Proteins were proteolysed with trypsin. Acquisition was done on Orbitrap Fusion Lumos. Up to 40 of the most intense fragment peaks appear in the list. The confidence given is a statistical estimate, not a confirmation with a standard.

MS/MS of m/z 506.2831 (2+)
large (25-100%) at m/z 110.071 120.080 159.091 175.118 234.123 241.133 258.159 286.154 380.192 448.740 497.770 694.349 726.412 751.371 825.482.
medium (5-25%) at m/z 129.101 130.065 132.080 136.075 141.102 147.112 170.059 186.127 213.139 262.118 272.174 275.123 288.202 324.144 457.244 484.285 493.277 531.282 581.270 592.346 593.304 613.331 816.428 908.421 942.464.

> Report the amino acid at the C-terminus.
That is lysine (K).

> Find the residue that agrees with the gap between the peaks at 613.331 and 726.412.
The gap comes to 113.081. The residue that fits is leucine or isoleucine (L/I), residue mass 113.084.

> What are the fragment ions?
{"y1 +K": 147.112, "y4 +HIS": 484.285, "y5 +E": 613.331, "y6 +L": 726.412, "y7 +V": 825.482, "b2 +WV": 286.154, "y1-H2O": 129.101, "a2": 258.159, "precursor-NH3++": 497.770, "internal LEH": 380.192, "internal LEHI": 493.277, "Imm-H": 110.071, "Imm-W": 159.091}

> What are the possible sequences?
1) WVLEHISK (99%)

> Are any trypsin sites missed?
No site was missed.

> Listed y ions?
y1, y4, y5, y6 and y7.

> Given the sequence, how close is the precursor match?
The theoretical m/z is 506.2847, which gives an error of -3.2 ppm.